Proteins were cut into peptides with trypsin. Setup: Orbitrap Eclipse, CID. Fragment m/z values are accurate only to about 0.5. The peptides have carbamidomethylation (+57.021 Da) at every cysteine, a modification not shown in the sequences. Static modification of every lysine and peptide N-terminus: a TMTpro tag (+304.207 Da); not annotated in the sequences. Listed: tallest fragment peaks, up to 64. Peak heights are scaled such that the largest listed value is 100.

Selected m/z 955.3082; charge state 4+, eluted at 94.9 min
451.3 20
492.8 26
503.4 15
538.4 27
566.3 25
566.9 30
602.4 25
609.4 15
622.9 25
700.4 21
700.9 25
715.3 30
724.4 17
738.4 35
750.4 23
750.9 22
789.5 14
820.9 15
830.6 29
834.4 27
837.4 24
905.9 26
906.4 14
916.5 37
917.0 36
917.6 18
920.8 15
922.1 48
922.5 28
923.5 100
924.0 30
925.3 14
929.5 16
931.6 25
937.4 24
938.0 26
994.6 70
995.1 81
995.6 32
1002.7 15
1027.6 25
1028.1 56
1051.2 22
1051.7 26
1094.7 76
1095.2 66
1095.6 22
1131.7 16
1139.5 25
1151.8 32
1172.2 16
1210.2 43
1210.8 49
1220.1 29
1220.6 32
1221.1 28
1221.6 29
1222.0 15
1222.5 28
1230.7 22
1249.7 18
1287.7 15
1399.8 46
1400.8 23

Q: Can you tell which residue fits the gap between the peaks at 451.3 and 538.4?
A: Peak-to-peak difference 87.1; matches serine (S), residue mass 87.0.

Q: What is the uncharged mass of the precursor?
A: The value is 3817.204 Da, the product of (m/z − 1.00728) and 4.

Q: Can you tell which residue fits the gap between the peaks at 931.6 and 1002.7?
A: Measured gap 71.1 versus residue mass 71.0: a match to alanine (A).

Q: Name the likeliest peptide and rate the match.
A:
#1 VVVLDTAELDSAISLGVKPVGATHVEASK [high, 99%]

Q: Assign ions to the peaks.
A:
y1	451.3
b2	503.4
y2	538.4
b3	602.4
y3	609.4
y11++	700.4
y4	738.4
b5	830.6
y5	837.4
b6	931.6
y14++	995.1
b7	1002.7
y15++	1051.2
y16++	1094.7
b8	1131.7
b18++	1210.2
y20++	1287.7
y11	1399.8
y11 iso1	1400.8

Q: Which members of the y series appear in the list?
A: y1, y2, y3, y4, y5, y11, y14, y15, y16 and y20.

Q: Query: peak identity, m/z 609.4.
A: Peak m/z 609.4 -> y3: the last 3 residues (ASK), charge 1+.

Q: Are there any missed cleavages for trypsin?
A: Missed sites: 0.

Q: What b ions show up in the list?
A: b2, b3, b5, b6, b7, b8 and b18.